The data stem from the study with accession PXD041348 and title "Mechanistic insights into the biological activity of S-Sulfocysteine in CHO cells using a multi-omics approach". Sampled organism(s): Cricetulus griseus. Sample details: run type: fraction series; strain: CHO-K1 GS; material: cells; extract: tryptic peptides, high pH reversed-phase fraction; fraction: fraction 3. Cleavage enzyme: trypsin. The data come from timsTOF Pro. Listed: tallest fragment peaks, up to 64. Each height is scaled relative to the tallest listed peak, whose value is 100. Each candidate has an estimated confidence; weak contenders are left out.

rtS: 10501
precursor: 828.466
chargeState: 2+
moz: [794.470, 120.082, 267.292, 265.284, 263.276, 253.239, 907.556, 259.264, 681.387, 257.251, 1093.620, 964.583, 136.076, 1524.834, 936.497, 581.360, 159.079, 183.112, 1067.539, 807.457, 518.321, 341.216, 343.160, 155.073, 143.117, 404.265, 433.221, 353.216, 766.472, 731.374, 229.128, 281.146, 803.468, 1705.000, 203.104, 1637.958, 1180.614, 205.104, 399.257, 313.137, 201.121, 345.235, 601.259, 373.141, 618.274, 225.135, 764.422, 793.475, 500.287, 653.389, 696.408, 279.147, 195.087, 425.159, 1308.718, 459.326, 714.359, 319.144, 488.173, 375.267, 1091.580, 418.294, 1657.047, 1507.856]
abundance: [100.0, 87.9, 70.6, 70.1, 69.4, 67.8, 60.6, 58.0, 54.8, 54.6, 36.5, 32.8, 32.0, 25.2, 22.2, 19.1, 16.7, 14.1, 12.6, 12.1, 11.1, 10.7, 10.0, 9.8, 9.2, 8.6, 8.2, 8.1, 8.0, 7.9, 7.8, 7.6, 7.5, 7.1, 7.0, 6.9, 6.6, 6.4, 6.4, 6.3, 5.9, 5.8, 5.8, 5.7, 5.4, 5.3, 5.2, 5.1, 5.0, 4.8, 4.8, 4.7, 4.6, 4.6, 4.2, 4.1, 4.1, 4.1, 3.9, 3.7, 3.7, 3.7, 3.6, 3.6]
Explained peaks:
| m/z | ion |
|---|---|
| 518.321 | b3 |
| 681.387 | b4 |
| 794.470 | b5 |
| 907.556 | b6 |
| 964.583 | b7 |
| 1093.620 | b8 |
| 1524.834 | b12 |
| 341.216 | y3-H2O |
| 731.374 | y7-H2O |
| 653.389 | a4 |
| 766.472 | a5 |
| 120.082 | F immonium |
| 136.076 | Y immonium |
Match: [TMTpro]-VGGYILGEFGNLI (almost certain)
Formula: C72[13C]7H123N15[15N]2O21
Monoisotopic mass: 1654.9255 Da
Matched intensity: 40%
Bond coverage: 7 of 12
Peptide ends: one end was not made by the enzyme
Residues the ladder does not order: V1-G3, F9-L12